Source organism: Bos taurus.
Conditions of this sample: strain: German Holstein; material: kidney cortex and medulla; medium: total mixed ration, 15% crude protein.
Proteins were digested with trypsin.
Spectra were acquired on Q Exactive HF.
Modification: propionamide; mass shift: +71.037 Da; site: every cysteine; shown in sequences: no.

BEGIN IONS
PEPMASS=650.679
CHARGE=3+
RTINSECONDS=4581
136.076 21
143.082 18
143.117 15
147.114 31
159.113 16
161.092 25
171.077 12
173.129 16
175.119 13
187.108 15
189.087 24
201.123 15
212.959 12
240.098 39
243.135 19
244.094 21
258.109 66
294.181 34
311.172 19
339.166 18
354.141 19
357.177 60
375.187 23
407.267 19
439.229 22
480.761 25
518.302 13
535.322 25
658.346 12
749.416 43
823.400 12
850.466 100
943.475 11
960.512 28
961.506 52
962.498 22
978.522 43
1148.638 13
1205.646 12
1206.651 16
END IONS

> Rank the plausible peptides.
STSVIEQGGIQTVDQLFK
Conf.: high, 99%
Other contenders: none

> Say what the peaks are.
y7 at 850.466 | b3-H2O at 258.109 | b4-H2O at 357.177 | y8-NH3 at 961.506 | y6 at 749.416 | y8 at 978.522 | y2 at 294.181 | y1 at 147.114 | y8-H2O at 960.512 | a2 at 161.092 | y8-H2O(2+) at 480.761 | y4 at 535.322 | b2 at 189.087 | b4 at 375.187 | internal-DQ at 244.094 | internal-IE at 243.135 | y3 at 407.267 | internal-SV-CO at 159.113 | y11 M+1 at 1206.651 | internal-TV-CO at 173.129 | internal-SV at 187.108 | internal-TV at 201.123 | y10 at 1148.638 | y4-NH3 at 518.302 | b2-H2O at 171.077 | y12-H2O(2+) at 658.346 | y11 at 1205.646

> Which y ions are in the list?
y1, y2, y3, y4, y6, y7, y8, y10 and y11.

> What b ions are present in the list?
b2 and b4.

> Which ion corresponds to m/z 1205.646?
m/z 1205.646 is assigned as y11, that is, the last 11 residues (GGIQTVDQLFK), charge 1+.

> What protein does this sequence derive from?
Programmed cell death 6-interacting protein (PDCD6IP, E1BKM4), residues 426 to 443.